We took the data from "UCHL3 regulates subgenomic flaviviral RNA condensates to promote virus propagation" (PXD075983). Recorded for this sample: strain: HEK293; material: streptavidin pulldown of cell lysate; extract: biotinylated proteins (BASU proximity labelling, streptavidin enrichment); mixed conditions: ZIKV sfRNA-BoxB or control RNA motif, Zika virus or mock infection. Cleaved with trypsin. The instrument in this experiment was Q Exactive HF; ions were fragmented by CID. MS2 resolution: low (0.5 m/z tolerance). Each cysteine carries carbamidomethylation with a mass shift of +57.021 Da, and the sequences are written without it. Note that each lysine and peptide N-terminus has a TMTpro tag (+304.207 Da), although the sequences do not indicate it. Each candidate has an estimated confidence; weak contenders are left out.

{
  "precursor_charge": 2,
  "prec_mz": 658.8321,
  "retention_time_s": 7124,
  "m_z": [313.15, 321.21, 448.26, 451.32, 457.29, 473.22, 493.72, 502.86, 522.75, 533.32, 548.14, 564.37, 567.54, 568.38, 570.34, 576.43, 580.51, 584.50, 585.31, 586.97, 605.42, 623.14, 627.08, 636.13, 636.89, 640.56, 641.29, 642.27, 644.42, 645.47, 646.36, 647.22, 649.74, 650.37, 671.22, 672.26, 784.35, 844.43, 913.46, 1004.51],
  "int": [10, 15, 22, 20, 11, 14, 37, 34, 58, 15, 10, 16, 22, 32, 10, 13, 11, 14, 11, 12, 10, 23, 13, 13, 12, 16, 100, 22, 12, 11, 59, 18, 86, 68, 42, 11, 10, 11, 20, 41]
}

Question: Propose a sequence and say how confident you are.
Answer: VELPTCMY - 99%

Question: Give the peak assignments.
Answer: y_2 +MY = 313.15 | y_3 +C = 473.22 | y_5 +PT = 671.22 | y_6 +L = 784.35 | y_7 +E = 913.46 | b_2 +VE = 533.32 | b_3 +L = 646.36 | b_5 +PT = 844.43 | b_6 +C = 1004.51 | precursor-18^2 = 649.74 | b_3 13C = 647.22 | y_5 13C = 672.26

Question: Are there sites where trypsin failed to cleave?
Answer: Zero.

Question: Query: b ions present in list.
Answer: b2, b3, b5 and b6.